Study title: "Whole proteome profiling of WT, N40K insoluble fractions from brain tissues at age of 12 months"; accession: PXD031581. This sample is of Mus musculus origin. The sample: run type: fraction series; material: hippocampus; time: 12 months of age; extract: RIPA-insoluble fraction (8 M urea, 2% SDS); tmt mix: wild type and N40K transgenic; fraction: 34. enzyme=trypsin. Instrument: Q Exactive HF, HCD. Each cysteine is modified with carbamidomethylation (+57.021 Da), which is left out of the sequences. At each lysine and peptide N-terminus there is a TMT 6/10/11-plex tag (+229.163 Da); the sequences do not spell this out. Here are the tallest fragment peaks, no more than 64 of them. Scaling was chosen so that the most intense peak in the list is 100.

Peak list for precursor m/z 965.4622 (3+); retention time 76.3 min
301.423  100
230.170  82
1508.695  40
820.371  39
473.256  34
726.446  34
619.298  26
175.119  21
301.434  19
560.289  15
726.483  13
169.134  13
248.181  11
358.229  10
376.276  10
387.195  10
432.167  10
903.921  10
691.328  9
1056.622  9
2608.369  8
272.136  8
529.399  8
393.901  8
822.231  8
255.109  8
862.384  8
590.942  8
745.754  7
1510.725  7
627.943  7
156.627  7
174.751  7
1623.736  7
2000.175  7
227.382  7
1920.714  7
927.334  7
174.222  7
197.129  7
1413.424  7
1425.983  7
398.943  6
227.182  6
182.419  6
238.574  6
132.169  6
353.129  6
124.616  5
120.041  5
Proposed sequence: QDSMEPVVRDPCYLINEGICNR (prob. 99%)
Modified residues: only the fixed ones; Calculated mass: 2893.3724 Da; Precursor neutral mass: 2893.365 Da
Fragment ions: 175.119 [y1], 230.170 [tag ion], 272.136 [y2-NH3], 358.229 [b1], 432.167 [y3-NH3], 473.256 [b2], 560.289 [b3], 619.298 [y5], 691.328 [b4], 820.371 [b5], 862.384 [y7], 903.921 [b13++], 1508.695 [y12], 1623.736 [y13]